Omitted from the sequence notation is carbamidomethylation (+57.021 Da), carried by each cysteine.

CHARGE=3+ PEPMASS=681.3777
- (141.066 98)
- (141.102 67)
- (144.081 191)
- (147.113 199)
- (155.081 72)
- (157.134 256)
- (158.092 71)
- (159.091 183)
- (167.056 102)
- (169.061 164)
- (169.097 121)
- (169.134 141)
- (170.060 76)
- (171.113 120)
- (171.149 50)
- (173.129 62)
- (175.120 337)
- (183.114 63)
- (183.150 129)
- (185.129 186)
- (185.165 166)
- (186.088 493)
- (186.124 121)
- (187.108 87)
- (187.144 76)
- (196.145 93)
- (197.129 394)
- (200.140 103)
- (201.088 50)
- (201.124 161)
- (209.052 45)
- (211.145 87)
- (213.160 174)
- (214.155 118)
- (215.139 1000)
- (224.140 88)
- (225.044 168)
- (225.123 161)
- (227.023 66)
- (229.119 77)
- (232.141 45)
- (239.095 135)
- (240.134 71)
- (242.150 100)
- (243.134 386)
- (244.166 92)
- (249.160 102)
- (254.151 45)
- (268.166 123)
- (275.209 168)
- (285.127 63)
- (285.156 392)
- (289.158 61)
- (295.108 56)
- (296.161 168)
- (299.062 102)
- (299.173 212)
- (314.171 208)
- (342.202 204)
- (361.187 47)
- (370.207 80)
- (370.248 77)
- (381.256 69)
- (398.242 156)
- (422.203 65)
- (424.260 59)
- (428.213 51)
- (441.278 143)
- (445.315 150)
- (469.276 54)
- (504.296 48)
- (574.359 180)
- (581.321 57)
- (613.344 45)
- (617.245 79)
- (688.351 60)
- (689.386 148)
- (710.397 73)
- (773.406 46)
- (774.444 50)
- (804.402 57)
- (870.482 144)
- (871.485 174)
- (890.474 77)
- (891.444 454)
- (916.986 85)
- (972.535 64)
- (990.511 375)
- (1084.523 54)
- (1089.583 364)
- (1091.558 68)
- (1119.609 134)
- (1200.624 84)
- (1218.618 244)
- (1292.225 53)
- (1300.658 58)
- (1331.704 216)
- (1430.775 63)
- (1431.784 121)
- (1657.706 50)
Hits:
- ELALGQVLEVVSDDEGIKK (prob. 90%)
Modified residues: none
Calculated mass: 2041.0943 Da
Error: +8.3 ppm
Matched intensity: 42%
Bond coverage: 14 of 18
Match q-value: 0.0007
From protein: Putative Sulfurtransferase TusA (NITMOv2_4517, A0A0K2GIX5)
Protein positions: 28-46
Precursor neutral mass: 2041.111 Da
Fragment assignments: 147.113 (y1), 215.139 (a2), 225.123 (b2-H2O), 242.150 (internal ALG), 243.134 (b2), 275.209 (y2), 285.156 (internal GQV), 296.161 (b3-H2O), 299.173 (internal LGQ), 314.171 (b3), 342.202 (internal VLE), 370.207 (internal ALGQ), 398.242 (internal LGQV), 445.315 (y4), 574.359 (y5), 689.386 (y6), 804.402 (y7), 891.444 (y8), 990.511 (y9), 1089.583 (y10), 1200.624 (y11-H2O), 1218.618 (y11), 1331.704 (y12), 1430.775 (y13)

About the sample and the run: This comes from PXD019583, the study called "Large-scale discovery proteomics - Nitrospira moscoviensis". Species of origin: Nitrospira moscoviensis. Proteolytic enzyme: trypsin. Instrument = Q Exactive.